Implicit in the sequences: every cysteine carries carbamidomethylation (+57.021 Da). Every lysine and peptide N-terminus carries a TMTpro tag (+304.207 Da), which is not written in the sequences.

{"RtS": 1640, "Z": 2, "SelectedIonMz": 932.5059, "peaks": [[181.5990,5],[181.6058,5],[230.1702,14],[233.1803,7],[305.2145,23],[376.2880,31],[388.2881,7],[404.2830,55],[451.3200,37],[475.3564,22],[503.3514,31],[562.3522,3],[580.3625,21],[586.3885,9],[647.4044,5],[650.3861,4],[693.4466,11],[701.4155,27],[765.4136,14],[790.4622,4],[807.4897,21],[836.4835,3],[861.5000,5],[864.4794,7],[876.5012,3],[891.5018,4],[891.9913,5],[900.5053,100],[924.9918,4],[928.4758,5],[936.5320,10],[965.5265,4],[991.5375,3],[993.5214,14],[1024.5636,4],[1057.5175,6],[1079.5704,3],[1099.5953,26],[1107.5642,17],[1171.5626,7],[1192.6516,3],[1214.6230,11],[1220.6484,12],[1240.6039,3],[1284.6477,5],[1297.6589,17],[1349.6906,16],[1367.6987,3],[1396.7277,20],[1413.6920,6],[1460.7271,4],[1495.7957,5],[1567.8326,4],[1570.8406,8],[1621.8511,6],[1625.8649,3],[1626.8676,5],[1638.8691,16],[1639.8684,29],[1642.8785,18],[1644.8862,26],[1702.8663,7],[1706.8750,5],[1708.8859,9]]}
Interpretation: VVM(ox)DYENLEK
Conf.: firm, 99%
Modifications: oxidation on M3
Explained intensity: 72%
Cleavages seen: 9 of 9
Order taken from the database: none
Labelled peaks: tag ion 305.2145 | a1 376.2880 | b1 404.2830 | y1 451.3200 | a2 475.3564 | b2 503.3514 | y2-H2O 562.3522 | y2 580.3625 | b3-CH4SO 586.3885 | b3 650.3861 | y3 693.4466 | b4-CH4SO 701.4155 | b4 765.4136 | y4-NH3 790.4622 | y4 807.4897 | b5-CH4SO 864.4794 | precursor-CH4SO++ 900.5053 | b5 928.4758 | y5 936.5320 | b6-CH4SO 993.5214 | b6 1057.5175 | y6 1099.5953 | b7-CH4SO 1107.5642 | b7 1171.5626 | y7 1214.6230 | b8-CH4SO 1220.6484 | b8 1284.6477 | y8-CH4SO 1297.6589 | b9-CH4SO 1349.6906 | y9-CH4SO 1396.7277 | b9 1413.6920 | y9 1460.7271

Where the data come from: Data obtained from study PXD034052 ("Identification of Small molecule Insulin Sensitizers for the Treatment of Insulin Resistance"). Source organism: Mus musculus. Recorded for this sample: multiplex: pooled TMTpro-16plex channels of mixed experimental conditions. enzyme=trypsin. The spectra come from Orbitrap Eclipse, and fragmentation was by HCD.